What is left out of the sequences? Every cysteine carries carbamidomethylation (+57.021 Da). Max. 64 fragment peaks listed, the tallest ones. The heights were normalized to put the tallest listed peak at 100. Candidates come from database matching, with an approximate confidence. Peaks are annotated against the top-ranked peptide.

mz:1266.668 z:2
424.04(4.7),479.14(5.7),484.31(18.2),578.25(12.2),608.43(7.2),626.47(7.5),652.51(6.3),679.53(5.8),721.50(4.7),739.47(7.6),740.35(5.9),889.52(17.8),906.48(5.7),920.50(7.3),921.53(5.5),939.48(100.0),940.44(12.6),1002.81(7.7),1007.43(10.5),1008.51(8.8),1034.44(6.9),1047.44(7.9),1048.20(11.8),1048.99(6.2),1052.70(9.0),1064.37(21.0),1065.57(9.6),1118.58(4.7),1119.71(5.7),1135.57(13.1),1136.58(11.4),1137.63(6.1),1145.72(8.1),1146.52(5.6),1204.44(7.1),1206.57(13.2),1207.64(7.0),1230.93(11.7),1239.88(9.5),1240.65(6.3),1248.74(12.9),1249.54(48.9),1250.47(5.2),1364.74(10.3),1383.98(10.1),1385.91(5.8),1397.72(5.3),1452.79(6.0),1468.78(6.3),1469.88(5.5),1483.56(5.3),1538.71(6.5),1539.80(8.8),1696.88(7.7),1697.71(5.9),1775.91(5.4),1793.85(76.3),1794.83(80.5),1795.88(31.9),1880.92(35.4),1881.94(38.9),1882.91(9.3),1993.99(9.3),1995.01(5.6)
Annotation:
1794.83  y19 isotope
1793.85  y19
1881.94  y20 isotope
1880.92  y20
1064.37  y10
484.31  y4
1206.57  y12
1135.57  y11
1136.58  y11 isotope
1007.43  y9
1364.74  y14
1993.99  y21
1047.44  y10-NH3
1696.88  y18
739.47  b7
920.50  y8
1207.64  y12 isotope
1538.71  y16
1468.78  b16
652.51  b6
1697.71  y18 isotope
1995.01  y21 isotope
921.53  y8 isotope
1469.88  b16 isotope
1775.91  y19-H2O
1397.72  b15
1118.58  y11-NH3
721.50  b7-H2O
Candidate: LQLLALSPGTSSSAAAGSSFSDPVLR (99%)
Explained intensity: 49% | Bonds covered: 12 of 25 | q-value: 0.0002 | Protein: Uncharacterized protein (CHLRE_03g148300v5, A0A2K3DVI2) | Taxon: Chlamydomonas reinhardtii | Order taken from the database: L1-A5, G9-T10, S13-A14, S19-D22, P23-R26

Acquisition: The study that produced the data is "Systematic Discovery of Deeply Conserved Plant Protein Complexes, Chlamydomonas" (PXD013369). Sample: Chlamydomonas reinhardtii. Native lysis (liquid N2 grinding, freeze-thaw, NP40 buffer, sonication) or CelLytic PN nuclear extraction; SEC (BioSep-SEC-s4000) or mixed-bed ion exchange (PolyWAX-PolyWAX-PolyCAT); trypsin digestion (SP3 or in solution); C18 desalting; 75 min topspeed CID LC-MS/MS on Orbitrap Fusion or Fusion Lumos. The sample: run type: fraction series; strain: UTEX 2337 (cell wall-less); material: whole cells; extract: nuclear extract (CelLytic PN kit); method: size exclusion fractionation (BioSep-SEC-s4000), Orbitrap Fusion; fraction: 14. The protease used was trypsin. The fragment scans are low resolution (about ±0.5 m/z).